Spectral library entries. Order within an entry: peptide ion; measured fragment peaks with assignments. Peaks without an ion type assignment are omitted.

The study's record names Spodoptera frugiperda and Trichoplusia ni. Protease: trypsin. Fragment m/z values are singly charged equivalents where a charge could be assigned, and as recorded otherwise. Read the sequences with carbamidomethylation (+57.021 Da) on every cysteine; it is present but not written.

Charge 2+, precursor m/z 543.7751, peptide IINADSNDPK
129.10(14) (y1-H2O)
130.09(3) (y1-NH3)
147.11(12) (y1)
158.09(8) (NA-CO internal)
186.09(17) (NA internal)
187.07(1) (AD internal)
199.18(94) (a2)
202.08(2) (SN internal)
203.07(2) (DS internal)
226.16(15) (y2-H2O)
227.14(1) (y2-NH3)
227.18(18) (b2)
228.13(6) (IN internal)
230.08(2) (ND internal)
244.17(100) (y2)
299.10(1) (DSN-H2O internal)
299.17(2) (INA internal)
301.11(5) (NAD internal)
317.11(5) (DSN internal)
341.18(3) (y3-H2O)
341.22(5) (b3)
359.19(4) (y3)
388.15(4) (NADS internal)
432.14(11) (DSND internal)
456.21(2) (y4-NH3)
473.24(3) (y4)
560.27(14) (y5)
675.29(11) (y6)
746.33(12) (y7)
843.35(9) (y8-NH3)
860.37(32) (y8)
956.43(2) (y9-NH3)
973.46(5) (y9)
ID confidence: very strong

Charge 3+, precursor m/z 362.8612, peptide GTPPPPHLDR
110.07(24) (imm(H))
112.09(1) (imm(R-NH3))
131.08(26) (a2)
141.07(1) (b2-H2O)
158.09(2) (y1-NH3)
159.08(16) (b2)
167.12(9) (PP-CO internal)
175.12(26) (y1)
181.10(1) (TP-H2O internal)
195.11(13) (PP internal)
199.11(1) (TP internal)
223.16(2) (HL-CO internal)
235.12(6) (PH internal)
251.15(4) (HL internal)
290.14(4) (y2)
366.18(2) (HLD internal)
389.22(1) (PPPP internal)
403.23(13) (y3)
429.23(1) (PPPH internal)
432.22(1) (b5-H2O)
463.23(2) (PHLD internal)
515.28(3) (y9++)
526.27(3) (PPPPH internal)
540.29(35) (y4)
560.28(6) (PPHLD internal)
620.32(1) (y5-NH3)
637.34(74) (y5)
657.34(2) (PPPHLD internal)
716.39(3) (y6-H2O)
717.37(3) (y6-NH3)
734.39(100) (y6)
831.45(39) (y7)
928.50(12) (y8)
ID confidence: very strong

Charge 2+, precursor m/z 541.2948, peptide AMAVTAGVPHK
110.07(20) (imm(H))
129.10(30) (y1-H2O)
130.09(15) (y1-NH3)
147.11(18) (y1)
175.09(56) (a2)
203.08(75) (b2)
230.11(4) (TAG internal)
254.15(4) (GVP internal)
266.16(6) (y2-H2O)
274.12(51) (b3)
284.17(14) (y2)
329.18(3) (VTAG internal)
363.21(21) (y3-H2O)
381.22(100) (y3)
480.29(2) (y4)
537.32(11) (y5)
608.35(16) (y6)
691.39(2) (y7-H2O)
709.40(37) (y7)
808.47(9) (y8)
879.50(11) (y9)
ID confidence: very strong

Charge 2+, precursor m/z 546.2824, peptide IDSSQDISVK
129.10(34) (y1-H2O)
130.09(29) (y1-NH3)
147.08(9) (SS-CO internal)
147.11(58) (y1)
157.06(8) (SS-H2O internal)
159.11(15) (SV-CO internal)
175.07(14) (SS internal)
185.06(5) (DS-H2O internal)
187.11(5) (SV internal)
201.12(100) (a2)
203.07(11) (DS internal)
216.10(13) (SQ internal)
229.12(97) (b2)
244.09(23) (QD internal)
246.18(18) (y2)
298.14(14) (b3-H2O)
316.15(16) (b3)
331.12(25) (SQD internal)
333.21(91) (y3)
357.18(10) (QDI internal)
418.16(42) (DSSQ internal)
444.21(7) (SQDI internal)
446.30(49) (y4)
503.25(8) (a5)
531.24(11) (b5)
561.32(33) (y5)
618.27(9) (a6)
628.26(7) (b6-H2O)
646.27(7) (b6)
672.36(14) (y6-NH3)
689.38(20) (y6)
776.41(27) (y7)
845.43(10) (y8-H2O)
863.45(87) (y8)
960.46(26) (y9-H2O)
978.47(83) (y9)
ID confidence: very strong